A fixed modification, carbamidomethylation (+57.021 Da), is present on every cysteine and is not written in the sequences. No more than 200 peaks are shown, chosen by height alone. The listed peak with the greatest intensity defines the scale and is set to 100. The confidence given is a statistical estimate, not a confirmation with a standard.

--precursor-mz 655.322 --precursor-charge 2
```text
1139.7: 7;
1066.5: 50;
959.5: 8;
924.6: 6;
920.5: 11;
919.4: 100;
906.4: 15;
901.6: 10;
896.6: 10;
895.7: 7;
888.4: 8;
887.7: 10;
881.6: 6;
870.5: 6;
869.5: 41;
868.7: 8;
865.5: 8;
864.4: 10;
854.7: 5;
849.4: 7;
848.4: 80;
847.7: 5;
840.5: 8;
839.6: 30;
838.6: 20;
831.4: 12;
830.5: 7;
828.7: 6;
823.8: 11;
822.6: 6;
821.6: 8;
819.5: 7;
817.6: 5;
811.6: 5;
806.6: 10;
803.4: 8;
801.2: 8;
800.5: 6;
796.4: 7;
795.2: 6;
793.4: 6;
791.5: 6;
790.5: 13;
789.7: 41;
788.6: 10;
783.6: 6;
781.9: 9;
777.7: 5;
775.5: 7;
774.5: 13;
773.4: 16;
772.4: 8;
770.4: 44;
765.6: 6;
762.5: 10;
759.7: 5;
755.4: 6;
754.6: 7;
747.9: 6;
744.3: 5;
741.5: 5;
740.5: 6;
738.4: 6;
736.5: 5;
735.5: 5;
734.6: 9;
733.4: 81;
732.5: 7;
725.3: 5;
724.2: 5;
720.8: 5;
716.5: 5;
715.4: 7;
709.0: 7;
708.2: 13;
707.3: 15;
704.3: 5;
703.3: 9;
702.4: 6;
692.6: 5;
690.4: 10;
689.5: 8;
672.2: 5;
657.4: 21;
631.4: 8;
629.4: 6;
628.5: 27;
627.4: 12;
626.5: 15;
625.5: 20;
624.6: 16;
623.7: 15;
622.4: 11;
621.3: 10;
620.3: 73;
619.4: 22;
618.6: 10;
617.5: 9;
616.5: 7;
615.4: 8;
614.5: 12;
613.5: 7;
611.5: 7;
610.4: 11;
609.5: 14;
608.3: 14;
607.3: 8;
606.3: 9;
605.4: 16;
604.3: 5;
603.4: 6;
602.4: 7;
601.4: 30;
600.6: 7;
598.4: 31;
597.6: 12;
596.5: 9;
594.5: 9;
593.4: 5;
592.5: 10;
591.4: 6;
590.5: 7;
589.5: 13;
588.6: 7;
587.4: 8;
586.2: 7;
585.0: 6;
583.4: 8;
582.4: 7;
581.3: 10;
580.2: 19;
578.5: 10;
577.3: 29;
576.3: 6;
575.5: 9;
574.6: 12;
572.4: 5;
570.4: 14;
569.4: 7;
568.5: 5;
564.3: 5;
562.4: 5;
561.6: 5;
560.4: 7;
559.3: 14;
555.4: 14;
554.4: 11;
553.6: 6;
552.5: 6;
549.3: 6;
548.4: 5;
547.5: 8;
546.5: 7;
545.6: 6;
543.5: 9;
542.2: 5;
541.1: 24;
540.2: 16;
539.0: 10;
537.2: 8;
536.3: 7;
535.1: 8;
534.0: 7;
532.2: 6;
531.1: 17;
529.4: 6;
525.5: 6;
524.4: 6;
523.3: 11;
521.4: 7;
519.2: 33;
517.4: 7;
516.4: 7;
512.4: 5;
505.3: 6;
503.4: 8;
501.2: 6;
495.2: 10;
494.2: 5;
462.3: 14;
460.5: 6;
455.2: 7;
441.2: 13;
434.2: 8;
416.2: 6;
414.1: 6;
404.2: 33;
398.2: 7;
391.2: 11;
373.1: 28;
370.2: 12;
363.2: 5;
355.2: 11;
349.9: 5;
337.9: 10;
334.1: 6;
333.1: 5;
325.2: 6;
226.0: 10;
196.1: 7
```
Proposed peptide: (fo)-SKFADLTDAASR
Est. probability: 70%
Runners-up: S(fo)KFADLTDAASR - 10%; SK(fo)FADLTDAASR - 5%
The fragments leave the site open.
Source protein: Glial fibrillary acidic protein (Gfap, P03995); Position in protein: 256-267; Protein's organism: Mus musculus
Peak assignments, taking the likeliest candidate: b2-H2O = 226.0, y3 = 333.1, b3-H2O = 373.1, b3 = 391.2, y4 = 404.2, b4 = 462.3, y5 = 519.2, b5-H2O = 559.3, b5 = 577.3, y6 = 620.3, y6 isotope = 621.3, b6 = 690.4, y7-H2O = 715.4, y7 = 733.4, y8-NH3 = 831.4, y8 = 848.4, y8 isotope = 849.4, b8 = 906.4, y9 = 919.4, y9 isotope = 920.5, y10 = 1066.5

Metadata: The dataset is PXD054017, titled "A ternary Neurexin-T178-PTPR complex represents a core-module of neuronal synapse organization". Species listed for the study: Mus musculus and Rattus norvegicus. Enzymatic digestion was performed using trypsin. Fragment m/z values are accurate only to about 0.5.